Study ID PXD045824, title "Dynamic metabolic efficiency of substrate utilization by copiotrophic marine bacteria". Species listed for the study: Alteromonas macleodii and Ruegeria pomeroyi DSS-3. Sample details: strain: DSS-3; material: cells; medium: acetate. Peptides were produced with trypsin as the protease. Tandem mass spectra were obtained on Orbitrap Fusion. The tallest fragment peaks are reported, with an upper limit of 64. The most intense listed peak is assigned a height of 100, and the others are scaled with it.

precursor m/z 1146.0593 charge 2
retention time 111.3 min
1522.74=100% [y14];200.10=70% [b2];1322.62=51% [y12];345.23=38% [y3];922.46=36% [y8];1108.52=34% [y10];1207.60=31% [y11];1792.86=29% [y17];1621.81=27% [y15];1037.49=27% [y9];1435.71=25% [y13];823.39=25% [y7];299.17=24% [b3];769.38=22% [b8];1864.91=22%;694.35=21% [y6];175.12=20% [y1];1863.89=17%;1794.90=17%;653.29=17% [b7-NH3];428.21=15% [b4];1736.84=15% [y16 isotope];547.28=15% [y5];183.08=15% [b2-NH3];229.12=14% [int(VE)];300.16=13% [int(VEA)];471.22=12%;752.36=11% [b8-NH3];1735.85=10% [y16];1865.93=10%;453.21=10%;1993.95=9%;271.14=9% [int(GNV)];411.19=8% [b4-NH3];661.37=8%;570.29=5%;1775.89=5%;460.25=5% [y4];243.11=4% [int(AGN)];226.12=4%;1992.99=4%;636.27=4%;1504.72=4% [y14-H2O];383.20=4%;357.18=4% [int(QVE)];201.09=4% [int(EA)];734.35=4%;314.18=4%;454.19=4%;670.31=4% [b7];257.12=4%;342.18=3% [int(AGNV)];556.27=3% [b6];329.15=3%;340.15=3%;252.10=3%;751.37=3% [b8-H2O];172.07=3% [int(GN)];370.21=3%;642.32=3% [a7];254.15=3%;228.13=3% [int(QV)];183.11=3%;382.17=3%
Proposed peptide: AQVEAGNVSIDVADVEFSDAVR
P(correct): 99%
PTMs: none; Elemental formula: C97H155N27O37; Intensity explained: 82%; From protein: Polyamine ABC trasnporter, periplasmic polyamine-binding protein (SPO3473, Q5LMT9); Neutral mass: 2290.104 Da; Order not fixed by the main ion series: A1-Q2, A20-V21